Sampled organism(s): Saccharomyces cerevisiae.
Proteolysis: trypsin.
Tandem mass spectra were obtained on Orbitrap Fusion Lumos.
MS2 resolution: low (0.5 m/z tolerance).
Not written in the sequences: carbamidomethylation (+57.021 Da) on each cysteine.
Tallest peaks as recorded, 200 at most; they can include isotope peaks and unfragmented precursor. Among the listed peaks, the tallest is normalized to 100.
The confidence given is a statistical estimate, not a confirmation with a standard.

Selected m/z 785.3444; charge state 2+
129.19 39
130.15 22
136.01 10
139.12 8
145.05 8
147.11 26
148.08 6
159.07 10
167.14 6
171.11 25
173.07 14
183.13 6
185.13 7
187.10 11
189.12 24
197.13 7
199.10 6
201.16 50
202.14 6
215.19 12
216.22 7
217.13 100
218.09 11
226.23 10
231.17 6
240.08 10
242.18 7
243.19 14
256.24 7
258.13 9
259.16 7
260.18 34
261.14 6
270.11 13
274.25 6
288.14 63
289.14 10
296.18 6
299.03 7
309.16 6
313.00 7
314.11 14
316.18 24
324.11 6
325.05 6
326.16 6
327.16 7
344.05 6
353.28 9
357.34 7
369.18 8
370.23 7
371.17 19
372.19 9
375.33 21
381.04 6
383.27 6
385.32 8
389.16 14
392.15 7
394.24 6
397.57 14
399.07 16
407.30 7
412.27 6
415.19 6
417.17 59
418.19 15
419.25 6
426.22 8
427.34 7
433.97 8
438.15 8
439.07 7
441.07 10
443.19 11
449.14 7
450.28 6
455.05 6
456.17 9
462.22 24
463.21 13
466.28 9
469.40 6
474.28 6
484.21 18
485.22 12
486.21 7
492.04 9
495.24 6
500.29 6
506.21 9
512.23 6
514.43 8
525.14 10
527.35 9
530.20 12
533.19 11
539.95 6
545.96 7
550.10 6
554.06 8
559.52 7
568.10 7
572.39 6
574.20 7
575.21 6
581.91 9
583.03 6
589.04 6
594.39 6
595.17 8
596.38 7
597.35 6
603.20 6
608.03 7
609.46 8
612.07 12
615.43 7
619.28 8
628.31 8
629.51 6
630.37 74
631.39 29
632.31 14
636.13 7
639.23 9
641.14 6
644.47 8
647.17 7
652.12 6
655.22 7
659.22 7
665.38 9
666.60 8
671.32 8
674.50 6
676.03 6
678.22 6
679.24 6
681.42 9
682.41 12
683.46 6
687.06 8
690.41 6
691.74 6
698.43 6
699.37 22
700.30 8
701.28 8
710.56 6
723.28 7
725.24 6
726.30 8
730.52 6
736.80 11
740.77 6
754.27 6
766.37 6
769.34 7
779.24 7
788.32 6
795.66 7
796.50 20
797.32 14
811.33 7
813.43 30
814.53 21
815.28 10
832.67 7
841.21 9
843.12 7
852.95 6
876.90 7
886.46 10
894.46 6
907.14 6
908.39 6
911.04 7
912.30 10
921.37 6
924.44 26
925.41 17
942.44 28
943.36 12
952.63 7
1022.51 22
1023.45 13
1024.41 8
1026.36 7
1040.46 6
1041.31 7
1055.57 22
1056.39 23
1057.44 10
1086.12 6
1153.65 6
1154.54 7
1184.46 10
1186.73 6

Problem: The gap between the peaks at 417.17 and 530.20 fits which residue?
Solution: The spacing of 113.03 matches leucine or isoleucine (L/I), whose residue mass is 113.08.

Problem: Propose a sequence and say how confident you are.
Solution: TDAEIENS[Phospho]PASDLK, high

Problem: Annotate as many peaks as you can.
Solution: y1 = 147.11 | y3 = 375.33 | y4 = 462.22 | y5 = 533.19 | y6 = 630.37 | y7 = 797.32 | y8(2+) = 456.17 | y9 = 1040.46 | b2 = 217.13 | b3 = 288.14 | b4 = 417.17 | b5 = 530.20 | b6 = 659.22 | y1-H2O = 129.19 | y2-H2O = 242.18 | y2-NH3 = 243.19 | y7-H3PO4 = 699.37 | y8-H3PO4 = 813.43 | y9-H3PO4 = 942.44 | y10-H3PO4 = 1055.57 | b2-H2O = 199.10 | b3-H2O = 270.11 | b5-H2O = 512.23 | a2 = 189.12 | a4 = 389.16 | y2 or a3 = 260.18 | b4-H2O or y7(2+) = 399.07 | b4 13C = 418.19 | y6 13C = 631.39 | y7-H3PO4 13C = 700.30 | y9-H3PO4 13C = 943.36

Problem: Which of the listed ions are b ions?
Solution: b2, b3, b4, b5 and b6.

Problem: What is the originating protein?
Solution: Methionine aminopeptidase 2 (MAP2, P38174), residues 2 to 15.